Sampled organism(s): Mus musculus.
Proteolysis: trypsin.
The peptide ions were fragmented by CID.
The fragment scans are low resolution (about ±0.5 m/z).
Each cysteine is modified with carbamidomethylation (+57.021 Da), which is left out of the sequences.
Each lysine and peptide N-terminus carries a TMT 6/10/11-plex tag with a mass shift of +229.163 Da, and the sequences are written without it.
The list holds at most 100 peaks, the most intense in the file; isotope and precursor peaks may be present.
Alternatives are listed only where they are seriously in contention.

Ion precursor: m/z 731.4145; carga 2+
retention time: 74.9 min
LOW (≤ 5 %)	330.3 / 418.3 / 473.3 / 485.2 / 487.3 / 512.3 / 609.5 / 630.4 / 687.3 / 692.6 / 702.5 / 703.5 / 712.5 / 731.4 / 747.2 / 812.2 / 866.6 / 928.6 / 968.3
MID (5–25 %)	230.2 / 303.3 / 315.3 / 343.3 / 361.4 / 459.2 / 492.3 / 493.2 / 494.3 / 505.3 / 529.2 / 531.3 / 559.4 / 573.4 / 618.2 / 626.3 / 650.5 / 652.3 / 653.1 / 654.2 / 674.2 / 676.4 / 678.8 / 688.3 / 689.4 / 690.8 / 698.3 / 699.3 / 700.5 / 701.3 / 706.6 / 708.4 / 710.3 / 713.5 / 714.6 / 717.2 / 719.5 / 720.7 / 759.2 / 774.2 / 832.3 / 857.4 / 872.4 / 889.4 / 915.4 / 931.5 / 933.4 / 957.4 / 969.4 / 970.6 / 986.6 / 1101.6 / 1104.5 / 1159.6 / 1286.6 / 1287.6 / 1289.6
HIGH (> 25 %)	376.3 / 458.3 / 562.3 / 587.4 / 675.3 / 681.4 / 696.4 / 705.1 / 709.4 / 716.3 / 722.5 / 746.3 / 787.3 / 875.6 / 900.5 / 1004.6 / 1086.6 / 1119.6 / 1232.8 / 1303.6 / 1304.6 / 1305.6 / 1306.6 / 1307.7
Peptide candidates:
1) LDEEALGEK [secure, 99%]
Calculated monoisotopic mass: 1460.8128 Da | Precursor mass error: +1.1 ppm | Matched intensity: 52% | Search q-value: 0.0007 | Protein match: Cullin-9 (Cul9, Q80TT8) | Protein positions: 527-535 | Taxon: Mus musculus | Measured neutral mass: 1460.814 Da
Peak assignments:
y1: 376.3
y2: 505.3
y3: 562.3
y4: 675.3
y5: 746.3
y6: 875.6
y7: 1004.6
y8: 1119.6
b1: 343.3
b2: 458.3
b3: 587.4
b4: 716.3
b5: 787.3
b6: 900.5
b7: 957.4
b8: 1086.6
y2-H2O: 487.3
y6-H2O: 857.4
y7-H2O: 986.6
y8-H2O: 1101.6
a1: 315.3
a3: 559.4
p-H2O(2+): 722.5
b2 13C: 459.2
y4 13C: 676.4
b4 13C: 717.2
y5 13C: 747.2